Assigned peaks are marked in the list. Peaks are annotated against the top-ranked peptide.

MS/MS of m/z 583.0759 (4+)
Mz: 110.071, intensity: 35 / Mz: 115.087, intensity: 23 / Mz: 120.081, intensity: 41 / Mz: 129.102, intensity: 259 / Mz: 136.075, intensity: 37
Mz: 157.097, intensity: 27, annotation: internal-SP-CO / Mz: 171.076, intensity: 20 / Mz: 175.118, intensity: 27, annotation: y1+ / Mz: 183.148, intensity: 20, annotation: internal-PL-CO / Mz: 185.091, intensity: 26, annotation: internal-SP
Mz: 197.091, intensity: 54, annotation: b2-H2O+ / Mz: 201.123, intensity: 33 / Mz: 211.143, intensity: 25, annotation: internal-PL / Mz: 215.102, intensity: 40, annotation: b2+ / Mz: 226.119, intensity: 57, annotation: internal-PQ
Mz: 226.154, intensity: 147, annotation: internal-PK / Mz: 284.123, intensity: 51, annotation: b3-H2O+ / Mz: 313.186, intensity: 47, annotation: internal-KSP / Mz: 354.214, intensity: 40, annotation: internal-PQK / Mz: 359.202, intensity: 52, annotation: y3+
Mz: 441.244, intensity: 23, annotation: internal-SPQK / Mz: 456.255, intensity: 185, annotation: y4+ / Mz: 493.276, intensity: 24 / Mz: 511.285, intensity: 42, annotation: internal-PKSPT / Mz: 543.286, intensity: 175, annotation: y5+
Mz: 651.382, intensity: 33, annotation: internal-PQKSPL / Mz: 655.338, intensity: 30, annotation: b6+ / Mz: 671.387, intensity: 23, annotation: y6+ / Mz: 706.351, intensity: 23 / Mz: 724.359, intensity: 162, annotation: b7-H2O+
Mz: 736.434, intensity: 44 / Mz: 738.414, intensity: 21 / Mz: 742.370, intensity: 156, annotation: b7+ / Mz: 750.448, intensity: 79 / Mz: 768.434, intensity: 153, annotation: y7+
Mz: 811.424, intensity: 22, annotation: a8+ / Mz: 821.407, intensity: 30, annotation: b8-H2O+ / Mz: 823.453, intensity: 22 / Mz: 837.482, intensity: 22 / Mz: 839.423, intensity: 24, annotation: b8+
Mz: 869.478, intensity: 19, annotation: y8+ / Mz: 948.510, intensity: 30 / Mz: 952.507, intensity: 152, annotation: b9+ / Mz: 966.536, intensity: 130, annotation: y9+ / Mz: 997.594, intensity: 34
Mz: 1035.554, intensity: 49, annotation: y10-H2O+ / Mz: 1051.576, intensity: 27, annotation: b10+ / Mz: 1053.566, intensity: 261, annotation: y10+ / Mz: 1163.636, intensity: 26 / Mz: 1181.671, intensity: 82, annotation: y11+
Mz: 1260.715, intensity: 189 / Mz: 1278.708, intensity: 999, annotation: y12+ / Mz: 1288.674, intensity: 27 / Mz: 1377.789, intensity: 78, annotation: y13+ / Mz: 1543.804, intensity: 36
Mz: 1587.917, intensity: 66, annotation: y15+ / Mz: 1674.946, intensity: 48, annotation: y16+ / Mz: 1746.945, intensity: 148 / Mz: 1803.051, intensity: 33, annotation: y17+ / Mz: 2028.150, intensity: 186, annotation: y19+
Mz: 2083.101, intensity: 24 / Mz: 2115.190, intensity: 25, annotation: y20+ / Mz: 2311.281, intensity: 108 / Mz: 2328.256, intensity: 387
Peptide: (ac)-ATSPQKSPLVPKSPTPKSPPSR [secure, 99%]
Mods: acetylation on the N-terminus
Theoretical neutral mass: 2328.2801 Da
Share of listed intensity explained: 69%
Protein match: Alpha-parvin (Parva, Q9EPC1)
Protein positions: 2-23
Species: Mus musculus
Observed mass: 2328.274 Da
Order not shown by the fragments: A1-T2, P4-Q5, P20-S21

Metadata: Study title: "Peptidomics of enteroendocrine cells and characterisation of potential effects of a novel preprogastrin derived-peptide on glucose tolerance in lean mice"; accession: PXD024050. Organism of origin: Mus musculus. The samples were not digested with a protease. Data were collected on Q Exactive.